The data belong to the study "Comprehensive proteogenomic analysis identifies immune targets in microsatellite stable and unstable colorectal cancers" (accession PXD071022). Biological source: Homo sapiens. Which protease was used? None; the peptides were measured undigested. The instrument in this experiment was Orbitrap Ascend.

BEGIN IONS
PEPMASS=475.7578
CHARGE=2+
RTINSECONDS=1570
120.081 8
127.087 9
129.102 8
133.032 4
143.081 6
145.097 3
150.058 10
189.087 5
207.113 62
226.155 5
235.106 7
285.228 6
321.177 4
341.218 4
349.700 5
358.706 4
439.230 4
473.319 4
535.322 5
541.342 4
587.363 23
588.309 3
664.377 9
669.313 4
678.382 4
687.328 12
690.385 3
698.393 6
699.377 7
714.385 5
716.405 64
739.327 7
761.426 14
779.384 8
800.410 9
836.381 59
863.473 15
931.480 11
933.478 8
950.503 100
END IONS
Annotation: 473.32 is y4; 587.36 is y5; 716.41 is y6; 358.71 is y6 2+; 863.47 is y7; 235.11 is b2; 129.10 is y1-H2O; 698.39 is y6-H2O; 699.38 is y6-NH3; 349.70 is y6-H2O 2+; 207.11 is a2; 950.50 is p; 120.08 is immonium F
Possible sequences:
1. SFENVRAK | 99%
Mods: none
Calculated monoisotopic mass: 949.4981 Da
Measured neutral mass: 949.501 Da
Order not fixed by the main ion series: V5-K8